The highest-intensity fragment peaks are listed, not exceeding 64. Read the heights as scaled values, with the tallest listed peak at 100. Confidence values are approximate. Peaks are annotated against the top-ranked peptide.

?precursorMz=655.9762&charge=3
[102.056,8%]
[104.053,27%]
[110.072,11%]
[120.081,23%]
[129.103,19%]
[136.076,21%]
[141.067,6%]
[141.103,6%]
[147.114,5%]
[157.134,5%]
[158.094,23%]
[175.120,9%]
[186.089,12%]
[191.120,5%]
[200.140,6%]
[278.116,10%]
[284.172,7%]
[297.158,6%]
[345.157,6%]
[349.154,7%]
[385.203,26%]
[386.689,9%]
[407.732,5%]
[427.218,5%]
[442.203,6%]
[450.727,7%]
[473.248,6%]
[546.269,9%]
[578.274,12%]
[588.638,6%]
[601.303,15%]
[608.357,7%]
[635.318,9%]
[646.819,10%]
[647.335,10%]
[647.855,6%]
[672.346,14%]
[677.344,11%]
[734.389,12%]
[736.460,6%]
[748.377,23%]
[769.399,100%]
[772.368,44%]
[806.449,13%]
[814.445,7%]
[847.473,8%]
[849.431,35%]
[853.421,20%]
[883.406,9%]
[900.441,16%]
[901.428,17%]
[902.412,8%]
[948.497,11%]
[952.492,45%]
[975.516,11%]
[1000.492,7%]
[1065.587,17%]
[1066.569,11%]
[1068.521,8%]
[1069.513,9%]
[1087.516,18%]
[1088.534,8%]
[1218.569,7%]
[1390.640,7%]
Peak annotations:
147.114: y(1)
284.172: y(2)
546.269: y(4)
772.368: y(6)
386.689: y(6)^2
1000.492: y(8)
1087.516: y(9)
1218.569: y(10)
1390.640: y(12)
186.089: b(2)
349.154: b(3)
748.377: b(7)
129.103: y(1)-18
883.406: y(7)-18
442.203: y(7)-18^2
1069.513: y(9)-18
158.094: a(2)
102.056: imm(E)
104.053: imm(M)
110.072: imm(H)
120.081: imm(F)
136.076: imm(Y)
Proposed peptide: NAYNITAMSVEPEDFHK (confident, 99%)
Formula: C86H128N22O29S; Precursor error: +6.6 ppm; Share of listed intensity explained: 36%; Bond coverage: 10 of 16; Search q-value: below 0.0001; Protein match: L-threonine 3-dehydrogenase, mitochondrial (DEACI_1360, A0A8S0XVZ4); Protein positions: 237-253; Taxon: Acididesulfobacillus acetoxydans; Neutral mass: 1964.907 Da
Likely interfering peptide: AFPEHSLAVIMPAQSNPR (3+, m/z 655.68): y(1) 175.120, y(4) 473.248, y(6) 672.346, y(7) 769.399, b(8) 853.421, y(8) 900.441, b(9) 952.492, b(10) 1065.587

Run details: Sample organism: Acididesulfobacillus acetoxydans. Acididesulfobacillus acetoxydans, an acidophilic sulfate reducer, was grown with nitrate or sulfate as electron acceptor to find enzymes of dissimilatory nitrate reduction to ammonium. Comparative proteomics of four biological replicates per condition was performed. Sample conditions: strain: DSM 29876; material: cells; medium: anoxic basal medium with glycerol and yeast extract; time: mid-exponential phase; treatment: nitrate as electron acceptor (20 mM nitrate). Digestion: trypsin. Data were collected with HCD fragmentation on Orbitrap Exploris 480.